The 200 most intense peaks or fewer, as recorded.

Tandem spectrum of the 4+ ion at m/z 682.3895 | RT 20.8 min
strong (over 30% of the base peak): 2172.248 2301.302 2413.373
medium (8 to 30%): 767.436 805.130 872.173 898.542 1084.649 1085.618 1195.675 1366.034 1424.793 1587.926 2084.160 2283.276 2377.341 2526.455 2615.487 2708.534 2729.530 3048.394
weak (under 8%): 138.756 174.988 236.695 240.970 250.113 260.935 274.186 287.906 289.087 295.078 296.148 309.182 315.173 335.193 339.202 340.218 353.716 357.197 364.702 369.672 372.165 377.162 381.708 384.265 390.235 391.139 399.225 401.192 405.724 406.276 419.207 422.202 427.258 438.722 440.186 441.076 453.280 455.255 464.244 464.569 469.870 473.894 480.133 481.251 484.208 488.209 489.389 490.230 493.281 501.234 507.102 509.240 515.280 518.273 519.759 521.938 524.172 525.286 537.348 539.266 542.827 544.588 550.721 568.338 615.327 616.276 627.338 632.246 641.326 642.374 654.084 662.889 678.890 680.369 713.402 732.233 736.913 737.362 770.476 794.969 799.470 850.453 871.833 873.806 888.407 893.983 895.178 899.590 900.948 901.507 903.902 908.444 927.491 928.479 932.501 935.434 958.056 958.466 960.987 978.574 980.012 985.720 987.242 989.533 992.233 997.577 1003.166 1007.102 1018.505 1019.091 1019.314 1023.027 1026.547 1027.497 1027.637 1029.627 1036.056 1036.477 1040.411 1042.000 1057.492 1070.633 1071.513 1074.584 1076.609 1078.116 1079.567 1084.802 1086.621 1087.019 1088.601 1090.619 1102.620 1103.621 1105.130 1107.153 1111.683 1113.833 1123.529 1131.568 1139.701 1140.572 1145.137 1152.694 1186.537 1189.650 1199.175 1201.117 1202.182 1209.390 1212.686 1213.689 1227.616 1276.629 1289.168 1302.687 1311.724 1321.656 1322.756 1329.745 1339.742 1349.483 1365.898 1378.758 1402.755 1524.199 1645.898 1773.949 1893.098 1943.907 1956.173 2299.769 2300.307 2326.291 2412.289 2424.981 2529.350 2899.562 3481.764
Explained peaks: [(770.476, "y7"), (1027.637, "y9 +EK"), (1084.649, "y10 +G"), (542.827, "y10(2+)"), (1212.686, "y11 +Q"), (1587.926, "y14 +YLV"), (1956.173, "y17 +RVL"), (978.574, "y17(2+)"), (2172.248, "y19 +SE"), (2300.307, "y20 +Q"), (767.436, "y20(3+)"), (2413.373, "y21 +L"), (805.130, "y21(3+)"), (2526.455, "y22 +L"), (871.833, "y23(3+) +S"), (427.258, "b4"), (927.491, "b8"), (464.244, "b8(2+)"), (1026.547, "b9 +V"), (1302.687, "b11 +LY"), (850.453, "b15(2+)"), (1195.675, "y11-17"), (1078.116, "y19-17(2+)"), (2283.276, "y20-17"), (390.235, "internal LYL"), (872.173, "y23(3+)+i"), (1213.689, "y11+i")]
Proposed peptides:
- (ac)-ASLLQSERVLYLVQGEKKVRAPLS (0.99)
Precursor error: -7.4 ppm | Neutral mass: 2725.529 Da

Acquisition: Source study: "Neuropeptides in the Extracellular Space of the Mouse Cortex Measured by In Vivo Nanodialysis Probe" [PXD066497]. Taxonomy: Mus musculus. Measurement was carried out with no protease digestion. MS used: timsTOF Pro.